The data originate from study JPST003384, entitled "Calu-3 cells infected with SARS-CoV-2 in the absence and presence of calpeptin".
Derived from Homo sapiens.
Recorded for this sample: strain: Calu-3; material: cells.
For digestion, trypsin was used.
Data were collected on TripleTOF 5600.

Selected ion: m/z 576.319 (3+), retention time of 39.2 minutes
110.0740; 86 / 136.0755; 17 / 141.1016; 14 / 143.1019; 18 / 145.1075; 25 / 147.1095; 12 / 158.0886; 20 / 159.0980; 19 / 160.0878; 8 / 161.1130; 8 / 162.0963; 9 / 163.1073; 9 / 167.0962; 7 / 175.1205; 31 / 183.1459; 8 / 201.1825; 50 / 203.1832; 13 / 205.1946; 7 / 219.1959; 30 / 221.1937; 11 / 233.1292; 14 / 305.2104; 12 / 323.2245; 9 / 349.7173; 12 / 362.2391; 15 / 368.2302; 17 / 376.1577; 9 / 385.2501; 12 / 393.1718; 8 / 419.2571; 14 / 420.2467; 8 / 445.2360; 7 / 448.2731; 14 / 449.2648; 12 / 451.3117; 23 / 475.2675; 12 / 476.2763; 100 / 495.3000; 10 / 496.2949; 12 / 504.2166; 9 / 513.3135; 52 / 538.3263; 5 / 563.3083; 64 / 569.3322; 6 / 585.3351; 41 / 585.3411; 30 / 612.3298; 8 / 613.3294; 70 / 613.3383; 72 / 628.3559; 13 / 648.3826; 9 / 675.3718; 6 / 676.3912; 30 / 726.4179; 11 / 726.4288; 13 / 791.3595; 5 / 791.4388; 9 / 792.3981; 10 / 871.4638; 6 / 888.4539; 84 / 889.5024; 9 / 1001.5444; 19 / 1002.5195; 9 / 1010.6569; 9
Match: [+304.2054]-GGGHILPYDQPLR
Match confidence: 0.90
Theoretical neutral mass: 1725.9469 Da
Share of listed intensity explained: 44%
Bonds covered: 9 of 12
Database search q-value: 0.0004
Taxon: Homo sapiens
Precursor neutral mass: 1725.935 Da
Peak labels: 175.1205 y(1), 385.2501 y(3), 513.3135 y(4), 888.4539 y(7), 1001.5444 y(8), 362.2391 b(1), 419.2571 b(2), 476.2763 b(3), 613.3383 b(4), 726.4179 b(5), 368.2302 y(3)-NH3, 496.2949 y(4)-NH3, 585.3411 a(4), 110.0740 Imm-H, 136.0755 Imm-Y, 305.2104 whole tag